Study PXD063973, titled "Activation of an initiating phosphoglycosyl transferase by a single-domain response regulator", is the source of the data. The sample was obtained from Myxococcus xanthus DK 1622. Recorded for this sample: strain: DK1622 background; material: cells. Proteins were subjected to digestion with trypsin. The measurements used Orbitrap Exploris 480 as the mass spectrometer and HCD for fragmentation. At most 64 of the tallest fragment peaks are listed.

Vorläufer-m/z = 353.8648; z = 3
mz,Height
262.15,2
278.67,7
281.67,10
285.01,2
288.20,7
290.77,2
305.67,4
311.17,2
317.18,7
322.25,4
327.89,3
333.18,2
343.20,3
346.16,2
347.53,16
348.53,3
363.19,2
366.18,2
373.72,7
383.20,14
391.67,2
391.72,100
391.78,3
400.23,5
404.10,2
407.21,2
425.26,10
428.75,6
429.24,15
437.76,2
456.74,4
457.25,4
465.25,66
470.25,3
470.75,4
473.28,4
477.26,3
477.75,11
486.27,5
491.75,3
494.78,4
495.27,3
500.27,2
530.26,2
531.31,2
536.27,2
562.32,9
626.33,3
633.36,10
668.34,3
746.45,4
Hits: {"ANQLAHHLR": 0.99}
Modified residues: none; Theoretical neutral mass: 1058.5734 Da; Error: -0.7 ppm; Bonds covered: 7 of 8; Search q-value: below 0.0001; Order not fixed by the main ion series: L8-R9
What each peak is: y7-NH3(2+) at 429.24 | y4(2+) at 281.67 | y3 at 425.26 | y5 at 633.36 | y4 at 562.32 | y2 at 288.20 | y5(2+) at 317.18 | y6(2+) at 373.72 | y8-NH3(2+) at 486.27 | y8(2+) at 494.78 | y6 at 746.45 | y7(2+) at 437.76 | internal-AHH at 346.16